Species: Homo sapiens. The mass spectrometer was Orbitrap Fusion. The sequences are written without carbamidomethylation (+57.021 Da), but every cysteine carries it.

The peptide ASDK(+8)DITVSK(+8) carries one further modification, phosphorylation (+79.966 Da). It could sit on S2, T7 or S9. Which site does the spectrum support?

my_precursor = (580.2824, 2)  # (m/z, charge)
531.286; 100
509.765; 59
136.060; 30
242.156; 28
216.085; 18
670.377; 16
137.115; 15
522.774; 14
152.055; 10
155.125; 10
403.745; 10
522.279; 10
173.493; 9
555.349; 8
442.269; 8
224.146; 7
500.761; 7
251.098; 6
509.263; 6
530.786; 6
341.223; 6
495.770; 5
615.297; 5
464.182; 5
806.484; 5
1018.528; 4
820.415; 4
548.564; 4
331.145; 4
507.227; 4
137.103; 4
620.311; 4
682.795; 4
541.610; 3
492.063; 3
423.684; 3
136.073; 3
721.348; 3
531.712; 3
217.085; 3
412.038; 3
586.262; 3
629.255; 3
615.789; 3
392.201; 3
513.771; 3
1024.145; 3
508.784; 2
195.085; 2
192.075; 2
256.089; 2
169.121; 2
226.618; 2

The modification is located at S2, i.e. AS(ph)DK(+8)DITVSK(+8). The ions y7²⁺ at 403.745, y5 at 555.349 and y6 at 670.377 fit S2 and not T7. Ion(s) y2 at 242.156, y7²⁺ at 403.745 and y6 at 670.377: match for S2, no match for S9.

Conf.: 99%
Fragment assignments:
155.125: y1
242.156: y2
341.223: y3
442.269: y4
555.349: y5
670.377: y6
806.484: y7
403.745: y7²⁺
137.115: y1-H2O
224.146: y2-H2O
495.770: y9-H3PO4²⁺
256.089: b3-H3PO4
392.201: b4-H3PO4
507.227: b5-H3PO4
620.311: b6-H3PO4
721.348: b7-H3PO4
820.415: b8-H3PO4
531.286: p-H3PO4²⁺